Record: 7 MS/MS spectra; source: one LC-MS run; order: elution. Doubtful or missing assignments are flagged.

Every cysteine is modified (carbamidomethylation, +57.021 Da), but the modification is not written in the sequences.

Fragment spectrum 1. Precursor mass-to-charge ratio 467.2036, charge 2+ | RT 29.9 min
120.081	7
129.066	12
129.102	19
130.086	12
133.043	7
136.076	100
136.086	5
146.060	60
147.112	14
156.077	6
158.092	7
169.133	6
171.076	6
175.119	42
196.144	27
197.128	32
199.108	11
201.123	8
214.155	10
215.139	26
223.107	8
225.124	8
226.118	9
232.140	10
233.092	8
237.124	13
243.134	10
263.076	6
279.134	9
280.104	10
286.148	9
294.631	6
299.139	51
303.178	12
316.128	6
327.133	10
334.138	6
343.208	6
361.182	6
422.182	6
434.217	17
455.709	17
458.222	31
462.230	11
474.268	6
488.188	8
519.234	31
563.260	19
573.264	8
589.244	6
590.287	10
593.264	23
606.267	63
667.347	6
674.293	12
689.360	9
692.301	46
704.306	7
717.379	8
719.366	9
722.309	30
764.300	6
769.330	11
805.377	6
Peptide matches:
  YYSPSCR isolated at M+1 [very strong]
Theoretical neutral mass: 931.3858 Da; Intensity explained: 33%; Observed mass: 932.393 Da (M+1 peak)
Marked peaks: 133.043 imm C(cam), 136.076 imm Y, 158.092 y1-NH3, 175.119 y1, 294.631 y5-H2O++, 299.139 a2, 327.133 b2, 422.182 y3, 519.234 y4, 589.244 y5-NH3, 606.267 y5, 769.330 y6

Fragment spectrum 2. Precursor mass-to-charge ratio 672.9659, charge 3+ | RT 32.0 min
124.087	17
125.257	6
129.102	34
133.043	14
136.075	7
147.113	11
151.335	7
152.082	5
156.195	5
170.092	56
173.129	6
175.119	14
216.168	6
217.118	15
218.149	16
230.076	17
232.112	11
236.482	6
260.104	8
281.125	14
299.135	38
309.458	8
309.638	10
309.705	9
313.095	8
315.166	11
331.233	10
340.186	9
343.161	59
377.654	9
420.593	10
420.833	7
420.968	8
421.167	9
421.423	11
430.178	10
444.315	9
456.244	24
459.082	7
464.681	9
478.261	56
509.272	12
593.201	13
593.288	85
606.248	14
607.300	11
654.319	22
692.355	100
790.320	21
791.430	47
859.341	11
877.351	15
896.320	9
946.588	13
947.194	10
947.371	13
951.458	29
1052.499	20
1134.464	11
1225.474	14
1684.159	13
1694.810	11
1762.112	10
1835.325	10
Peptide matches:
  KEDDSSQSSTCVVDTTTR isolated at M+1 [very strong]
Theoretical neutral mass: 2014.8749 Da; Intensity explained: 38%; Observed mass: 2015.876 Da (M+1 peak)
Marked peaks: 133.043 imm C(cam), 175.119 y1, 430.178 b8-H2O++, 478.261 y4, 593.288 y5, 692.355 y6, 790.320 b7, 791.430 y7, 859.341 b8-H2O, 877.351 b8, 951.458 y8, 1052.499 y9

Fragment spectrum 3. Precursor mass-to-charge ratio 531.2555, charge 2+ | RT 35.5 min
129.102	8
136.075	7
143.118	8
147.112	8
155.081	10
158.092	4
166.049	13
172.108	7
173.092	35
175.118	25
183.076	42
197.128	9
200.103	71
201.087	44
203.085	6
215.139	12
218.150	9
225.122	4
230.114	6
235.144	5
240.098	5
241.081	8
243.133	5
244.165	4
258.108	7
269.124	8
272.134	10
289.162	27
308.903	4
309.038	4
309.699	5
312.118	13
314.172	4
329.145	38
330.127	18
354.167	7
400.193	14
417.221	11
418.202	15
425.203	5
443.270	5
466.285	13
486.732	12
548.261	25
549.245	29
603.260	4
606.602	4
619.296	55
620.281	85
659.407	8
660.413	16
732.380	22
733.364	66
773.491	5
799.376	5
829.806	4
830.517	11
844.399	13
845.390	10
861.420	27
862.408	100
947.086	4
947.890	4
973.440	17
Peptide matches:
  AQEIAMQ(+0.98)NR [strong]
Theoretical neutral mass: 1060.4971 Da; Intensity explained: 59%; Observed mass: 1060.496 Da
Marked peaks: 158.092 y1-NH3, 172.108 a2, 175.118 y1, 183.076 b2-NH3, 200.103 b2, 203.085 AM internal, 215.139 EI-CO internal, 225.122 EI-H2O internal, 230.114 QE-CO internal, 240.098 QE-H2O internal, 243.133 EI internal, 258.108 QE internal, 272.134 y2-NH3, 289.162 y2, 312.118 b3-NH3, 314.172 EIA internal, 329.145 b3, 400.193 y3-H2O, 418.202 y3, 425.203 b4-NH3, 486.732 y8-H2O++, 549.245 y4, 603.260 y5-NH3, 620.281 y5, 733.364 y6, 844.399 y7-H2O, 862.408 y7, 973.440 y8-NH3

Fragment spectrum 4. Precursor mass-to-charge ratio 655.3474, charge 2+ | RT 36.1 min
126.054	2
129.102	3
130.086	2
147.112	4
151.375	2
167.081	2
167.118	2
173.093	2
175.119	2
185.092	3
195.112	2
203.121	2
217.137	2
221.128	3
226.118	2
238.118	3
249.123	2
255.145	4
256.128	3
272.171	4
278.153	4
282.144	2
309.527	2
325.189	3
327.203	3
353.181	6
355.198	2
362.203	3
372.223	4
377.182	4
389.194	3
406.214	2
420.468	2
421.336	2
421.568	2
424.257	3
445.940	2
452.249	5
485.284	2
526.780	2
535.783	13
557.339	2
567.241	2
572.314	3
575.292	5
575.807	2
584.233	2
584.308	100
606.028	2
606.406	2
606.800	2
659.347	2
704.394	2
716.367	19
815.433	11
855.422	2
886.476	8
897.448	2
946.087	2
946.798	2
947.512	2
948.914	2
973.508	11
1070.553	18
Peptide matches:
  AAPPSAVGSSAAAPR [very strong]
Theoretical neutral mass: 1308.6786 Da; Intensity explained: 71%; Observed mass: 1308.680 Da
Marked peaks: 167.081 PS-H2O internal, 167.118 PP-CO internal, 175.119 y1, 185.092 PS internal, 195.112 PP internal, 238.118 PSA-H2O internal, 255.145 y2-NH3, 256.128 PSA internal, 272.171 y2, 282.144 PPS internal, 353.181 APPS internal, 355.198 PSAV internal, 452.249 PPSAV internal, 485.284 y5, 526.780 y12-H2O++, 535.783 y12++, 572.314 y6, 584.308 y13++, 659.347 y7, 716.367 y8, 815.433 y9, 886.476 y10, 973.508 y11, 1070.553 y12

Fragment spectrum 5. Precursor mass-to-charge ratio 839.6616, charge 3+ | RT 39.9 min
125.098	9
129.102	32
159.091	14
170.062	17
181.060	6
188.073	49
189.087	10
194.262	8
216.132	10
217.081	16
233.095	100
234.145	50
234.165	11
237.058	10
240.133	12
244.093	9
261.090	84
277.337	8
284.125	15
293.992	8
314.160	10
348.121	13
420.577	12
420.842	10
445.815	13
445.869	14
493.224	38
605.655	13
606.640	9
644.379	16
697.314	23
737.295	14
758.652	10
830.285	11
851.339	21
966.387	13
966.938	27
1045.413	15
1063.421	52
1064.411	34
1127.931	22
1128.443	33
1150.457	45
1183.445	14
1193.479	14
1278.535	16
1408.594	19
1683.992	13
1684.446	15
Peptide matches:
  MESEEDSNWEKSPDNEDSGDSK isolated at M+2 [strong]
Theoretical neutral mass: 2513.9613 Da; Intensity explained: 55%; Observed mass: 2515.963 Da (M+2 peak)
Marked peaks: 129.102 y1-H2O, 159.091 imm W, 189.087 ES-CO internal, 216.132 y2-H2O, 217.081 ES internal, 233.095 a2, 234.145 y2, 244.093 NE internal, 261.090 b2, 348.121 b3, 493.224 y5, 737.295 y7, 851.339 y8, 1045.413 y10-H2O, 1063.421 y10, 1127.931 y20++, 1150.457 y11, 1183.445 y21-H2O++, 1278.535 y12

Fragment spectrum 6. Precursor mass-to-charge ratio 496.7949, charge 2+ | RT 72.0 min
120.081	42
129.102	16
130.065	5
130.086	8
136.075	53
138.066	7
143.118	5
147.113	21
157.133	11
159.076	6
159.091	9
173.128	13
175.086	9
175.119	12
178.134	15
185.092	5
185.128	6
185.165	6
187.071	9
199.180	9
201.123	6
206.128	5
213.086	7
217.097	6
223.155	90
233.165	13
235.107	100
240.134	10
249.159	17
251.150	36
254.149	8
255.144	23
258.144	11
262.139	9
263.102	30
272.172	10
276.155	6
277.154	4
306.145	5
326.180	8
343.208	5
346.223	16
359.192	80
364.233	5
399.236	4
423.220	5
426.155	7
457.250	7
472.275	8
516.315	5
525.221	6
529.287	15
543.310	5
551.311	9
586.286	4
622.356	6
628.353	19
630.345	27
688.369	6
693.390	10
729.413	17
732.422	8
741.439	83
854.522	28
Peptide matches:
  HILVWAPR isolated at M+1 [very strong]
Theoretical neutral mass: 990.5763 Da; Intensity explained: 34%; Observed mass: 991.575 Da (M+1 peak)
Marked peaks: 159.091 imm W, 175.119 y1, 223.155 a2, 251.150 b2, 255.144 y2-NH3, 272.172 y2, 326.180 y3-NH3, 343.208 y3, 346.223 b3-H2O, 364.233 b3, 399.236 LVW internal, 529.287 y4, 628.353 y5, 741.439 y6, 854.522 y7

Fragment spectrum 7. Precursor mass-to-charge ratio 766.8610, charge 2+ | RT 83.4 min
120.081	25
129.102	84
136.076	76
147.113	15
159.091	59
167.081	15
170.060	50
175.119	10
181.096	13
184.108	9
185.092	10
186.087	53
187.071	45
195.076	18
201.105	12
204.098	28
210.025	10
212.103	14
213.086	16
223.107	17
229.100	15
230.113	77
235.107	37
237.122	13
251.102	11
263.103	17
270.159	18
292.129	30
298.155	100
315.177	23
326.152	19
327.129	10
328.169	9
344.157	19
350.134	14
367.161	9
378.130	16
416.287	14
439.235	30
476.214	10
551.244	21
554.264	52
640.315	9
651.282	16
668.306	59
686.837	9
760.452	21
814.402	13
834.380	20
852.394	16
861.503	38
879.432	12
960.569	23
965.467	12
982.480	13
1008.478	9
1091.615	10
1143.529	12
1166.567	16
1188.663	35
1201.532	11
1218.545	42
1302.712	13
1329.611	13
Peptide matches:
  WKPPMIDNPSYQG [moderate]
Observed mass: 1531.707 Da
Marked peaks: 136.076 imm Y, 159.091 imm W, 186.087 y2-H2O, 187.071 y2-NH3, 204.098 y2, 298.155 b2-NH3, 315.177 b2, 326.152 PPM internal, 327.129 DNP internal, 350.134 y3-NH3, 367.161 y3, 439.235 PPMI internal, 476.214 PSYQ internal, 551.244 y5, 554.264 PPMID internal, 668.306 PPMIDN internal, 965.467 b8-NH3, 982.480 b8, 1166.567 b10, 1201.532 y11-NH3, 1218.545 y11, 1329.611 b11

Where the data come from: The specimen is from Homo sapiens. Affinity purification–mass spectrometry map of protein interactors for about 400 human solute carrier transporters, each expressed as a doxycycline-inducible strep-HA-tagged bait in HEK 293 cells. This subset holds two biological replicate pulldowns of a single bait, SLC15A3. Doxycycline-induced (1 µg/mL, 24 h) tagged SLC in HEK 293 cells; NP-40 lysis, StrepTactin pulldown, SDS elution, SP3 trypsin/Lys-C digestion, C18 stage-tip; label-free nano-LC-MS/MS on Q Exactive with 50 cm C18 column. Sample details: strain: HEK 293 Jump In T-REx; material: cells; genotype: overexpression of strep-HA-tagged SLC15A3; treatment: doxycycline induction; dose: 1 µg/mL doxycycline; time: 24 h induction; medium: high-glucose DMEM with 10% FBS; extract: StrepTactin affinity purification. Proteins were proteolysed with trypsin. The instrument was Q Exactive, and the fragmentation method was HCD.